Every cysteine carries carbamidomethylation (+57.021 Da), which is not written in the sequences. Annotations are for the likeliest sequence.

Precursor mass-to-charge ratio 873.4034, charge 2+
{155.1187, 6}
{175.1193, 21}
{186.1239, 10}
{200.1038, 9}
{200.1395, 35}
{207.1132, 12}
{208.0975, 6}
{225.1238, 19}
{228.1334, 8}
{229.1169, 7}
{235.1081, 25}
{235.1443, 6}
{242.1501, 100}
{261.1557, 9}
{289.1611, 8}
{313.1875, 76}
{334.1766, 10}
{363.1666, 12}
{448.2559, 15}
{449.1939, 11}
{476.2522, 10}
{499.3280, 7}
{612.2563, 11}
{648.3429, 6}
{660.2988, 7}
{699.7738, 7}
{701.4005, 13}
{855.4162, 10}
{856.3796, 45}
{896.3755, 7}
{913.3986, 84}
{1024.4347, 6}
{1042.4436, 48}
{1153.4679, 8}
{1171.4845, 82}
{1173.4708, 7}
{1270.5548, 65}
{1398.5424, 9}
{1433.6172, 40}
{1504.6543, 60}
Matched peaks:
242.1501 → b2
913.3986 → y7
1171.4845 → y9
313.1875 → b3
1270.5548 → y10
1504.6543 → y12
1042.4436 → y8
856.3796 → y6
1433.6172 → y11
235.1081 → internal AY
175.1193 → y1
225.1238 → b2-NH3
448.2559 → a4
207.1132 → internal AY-CO
363.1666 → internal QAY
449.1939 → y3
612.2563 → y4
476.2522 → b4
334.1766 → internal AYV
200.1038 → internal QA
1153.4679 → y9-H2O
289.1611 → y2
896.3755 → y7-NH3
229.1169 → internal VE
1024.4347 → y8-H2O
Interpretation: LQAYVEEGPFYCNR (firm, 99%)
Modifications: only the fixed ones
Precursor mass error: +2.5 ppm
Cleavages seen: 11 of 13
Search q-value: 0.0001
Precursor neutral mass: 1744.792 Da
Order not fixed by the main ion series: L1-Q2, P9-F10

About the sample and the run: In terms of species, the sample is from Bombyx mori. The digest was prepared with trypsin. Spectra were acquired by HCD fragmentation; the instrument was Orbitrap Exploris 480.